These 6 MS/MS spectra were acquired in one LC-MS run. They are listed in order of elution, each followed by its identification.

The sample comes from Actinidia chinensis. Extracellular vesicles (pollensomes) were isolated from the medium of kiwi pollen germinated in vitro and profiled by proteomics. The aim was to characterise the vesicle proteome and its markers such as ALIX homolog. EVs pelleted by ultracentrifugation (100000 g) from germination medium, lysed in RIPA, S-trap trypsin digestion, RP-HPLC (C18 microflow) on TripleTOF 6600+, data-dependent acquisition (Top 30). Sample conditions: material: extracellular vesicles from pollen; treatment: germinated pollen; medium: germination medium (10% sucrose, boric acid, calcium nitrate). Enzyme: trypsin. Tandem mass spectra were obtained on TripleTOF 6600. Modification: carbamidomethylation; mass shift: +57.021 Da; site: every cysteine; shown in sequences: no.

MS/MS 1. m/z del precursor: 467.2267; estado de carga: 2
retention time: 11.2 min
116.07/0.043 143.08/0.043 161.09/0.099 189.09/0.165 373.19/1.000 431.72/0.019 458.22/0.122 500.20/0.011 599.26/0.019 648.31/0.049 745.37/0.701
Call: STPCQNVK
Reliability: 90%
Molecular formula: C37H64N12O14S | Precursor error: +0.3 ppm | Explained intensity: 95%
Matched peaks:
373.19  y6²⁺
745.37  y6
189.09  b2
458.22  prec-H2O²⁺
161.09  a2
648.31  y5
599.26  int. PCQNV
500.20  int. PCQN

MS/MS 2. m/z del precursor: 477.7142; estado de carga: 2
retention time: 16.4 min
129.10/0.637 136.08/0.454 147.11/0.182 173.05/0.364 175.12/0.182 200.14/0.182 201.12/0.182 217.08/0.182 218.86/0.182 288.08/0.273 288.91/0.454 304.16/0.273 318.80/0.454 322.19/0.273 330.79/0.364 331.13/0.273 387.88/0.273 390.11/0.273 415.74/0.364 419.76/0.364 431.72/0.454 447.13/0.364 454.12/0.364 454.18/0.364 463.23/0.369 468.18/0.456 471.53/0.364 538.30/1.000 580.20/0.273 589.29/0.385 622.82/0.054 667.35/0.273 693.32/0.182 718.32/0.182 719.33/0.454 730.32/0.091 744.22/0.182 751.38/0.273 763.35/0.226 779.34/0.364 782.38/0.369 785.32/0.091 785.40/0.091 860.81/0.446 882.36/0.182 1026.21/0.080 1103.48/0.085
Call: DGDEYVTR
Reliability: 98%
Molecular formula: C39H59N11O17 | Precursor error: +5.0 ppm | Explained intensity: 22%
Matched peaks:
538.30  y4
136.08  Imm-Y
782.38  y6
173.05  b2
667.35  y5
288.08  b3
580.20  b5
175.12  y1

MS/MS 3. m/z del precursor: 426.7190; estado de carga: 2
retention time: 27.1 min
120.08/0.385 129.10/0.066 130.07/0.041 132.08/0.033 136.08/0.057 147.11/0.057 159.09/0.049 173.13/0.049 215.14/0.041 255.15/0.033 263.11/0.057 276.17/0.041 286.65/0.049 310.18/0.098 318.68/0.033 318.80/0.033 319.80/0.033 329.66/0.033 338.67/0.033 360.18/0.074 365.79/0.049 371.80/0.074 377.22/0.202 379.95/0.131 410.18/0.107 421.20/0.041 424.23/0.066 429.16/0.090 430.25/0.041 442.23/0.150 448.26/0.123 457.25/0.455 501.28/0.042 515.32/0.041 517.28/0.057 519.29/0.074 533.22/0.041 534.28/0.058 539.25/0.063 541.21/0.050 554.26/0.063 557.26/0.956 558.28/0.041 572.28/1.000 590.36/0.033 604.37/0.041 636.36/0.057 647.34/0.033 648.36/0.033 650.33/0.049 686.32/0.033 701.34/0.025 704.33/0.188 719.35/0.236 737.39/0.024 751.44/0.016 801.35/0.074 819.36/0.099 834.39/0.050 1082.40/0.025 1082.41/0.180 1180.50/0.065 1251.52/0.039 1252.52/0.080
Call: DFAAAMVK
Reliability: 90%
Molecular formula: C38H61N9O11S | Precursor error: +2.7 ppm | Explained intensity: 15%
Matched peaks:
120.08  Imm-F
377.22  y3
448.26  y4
519.29  y5
129.10  y1-H2O
147.11  y1
263.11  b2
430.25  y4-H2O
737.39  y7

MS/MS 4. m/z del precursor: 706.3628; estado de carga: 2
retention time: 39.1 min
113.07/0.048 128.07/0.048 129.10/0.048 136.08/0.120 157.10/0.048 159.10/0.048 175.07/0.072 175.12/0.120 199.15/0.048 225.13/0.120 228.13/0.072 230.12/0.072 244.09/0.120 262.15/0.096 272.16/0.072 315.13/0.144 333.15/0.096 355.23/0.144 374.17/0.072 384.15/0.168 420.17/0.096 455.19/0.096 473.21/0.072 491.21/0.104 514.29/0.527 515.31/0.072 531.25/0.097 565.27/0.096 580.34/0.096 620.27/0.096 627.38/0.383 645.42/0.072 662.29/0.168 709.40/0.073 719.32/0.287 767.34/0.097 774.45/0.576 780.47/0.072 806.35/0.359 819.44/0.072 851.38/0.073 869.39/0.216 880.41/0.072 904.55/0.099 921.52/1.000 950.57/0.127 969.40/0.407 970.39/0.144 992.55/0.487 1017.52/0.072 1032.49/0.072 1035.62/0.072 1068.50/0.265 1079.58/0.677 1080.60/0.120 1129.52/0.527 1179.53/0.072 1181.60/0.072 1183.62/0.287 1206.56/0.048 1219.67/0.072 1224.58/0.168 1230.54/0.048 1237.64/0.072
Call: SSSASAFFLPLER
Reliability: 99%
Molecular formula: C64H98N16O20 | Precursor error: -2.3 ppm | Explained intensity: 46%
Matched peaks:
921.52  y7
1079.58  y9
774.45  y6
514.29  y4
992.55  y8
627.38  y5
315.13  b4-H2O
175.12  y1
244.09  b3-H2O
491.21  b6
767.34  b8-H2O
333.15  b4
420.17  b5
620.27  b7-H2O
175.07  b2
880.41  b9-H2O
1219.67  y11-H2O
1237.64  y11

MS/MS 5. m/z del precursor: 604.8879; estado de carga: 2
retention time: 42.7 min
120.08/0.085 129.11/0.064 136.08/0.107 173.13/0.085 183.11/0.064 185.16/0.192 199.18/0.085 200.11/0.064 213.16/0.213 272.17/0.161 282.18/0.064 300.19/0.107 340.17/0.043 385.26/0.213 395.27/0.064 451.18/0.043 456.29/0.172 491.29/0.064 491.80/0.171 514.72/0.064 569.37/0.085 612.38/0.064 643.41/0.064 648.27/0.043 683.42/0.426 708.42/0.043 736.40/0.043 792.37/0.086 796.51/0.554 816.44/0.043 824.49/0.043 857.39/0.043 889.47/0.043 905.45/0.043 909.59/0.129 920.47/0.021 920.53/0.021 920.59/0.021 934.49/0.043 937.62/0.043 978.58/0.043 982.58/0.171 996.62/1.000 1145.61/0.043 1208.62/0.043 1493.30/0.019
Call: LVSILNLALPR
Reliability: 99%
Molecular formula: C56H101N15O14 | Precursor error: -3.3 ppm | Explained intensity: 64%
Matched peaks:
996.62  y9
796.51  y7
683.42  y6
213.16  b2
385.26  y3
185.16  a2
456.29  y4
272.17  y2
909.59  y8
300.19  b3
569.37  y5
282.18  b3-H2O
395.27  b4-H2O
937.62  b9
920.59  b9-NH3

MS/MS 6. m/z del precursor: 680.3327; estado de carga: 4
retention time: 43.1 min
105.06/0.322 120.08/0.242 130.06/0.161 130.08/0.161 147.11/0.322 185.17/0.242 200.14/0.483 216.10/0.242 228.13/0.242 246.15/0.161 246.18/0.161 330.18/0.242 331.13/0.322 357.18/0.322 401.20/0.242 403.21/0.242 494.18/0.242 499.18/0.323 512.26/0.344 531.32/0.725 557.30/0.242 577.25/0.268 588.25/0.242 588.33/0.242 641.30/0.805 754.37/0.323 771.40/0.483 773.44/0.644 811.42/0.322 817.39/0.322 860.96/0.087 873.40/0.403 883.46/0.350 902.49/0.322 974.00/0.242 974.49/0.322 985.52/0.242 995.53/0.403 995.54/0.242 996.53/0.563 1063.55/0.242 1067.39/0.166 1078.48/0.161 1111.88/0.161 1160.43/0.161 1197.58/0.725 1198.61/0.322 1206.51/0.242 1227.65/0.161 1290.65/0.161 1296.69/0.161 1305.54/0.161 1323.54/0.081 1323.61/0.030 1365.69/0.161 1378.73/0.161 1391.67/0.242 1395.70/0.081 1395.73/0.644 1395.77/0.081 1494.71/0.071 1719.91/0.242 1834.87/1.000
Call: SQDYEIGDGTTGVVVMAGALLEHAER
Reliability: 90%
Molecular formula: C115H184N32O42S | Precursor error: +1.9 ppm | Explained intensity: 26%
Matched peaks:
641.30  y5
1197.58  y11
1395.73  y13
995.53  y9
512.26  y4
331.13  b3
357.18  y3-H2O
216.10  b2
494.18  b4
1206.51  b12-H2O
1296.69  y12
1305.54  b13-H2O
1378.73  y13-NH3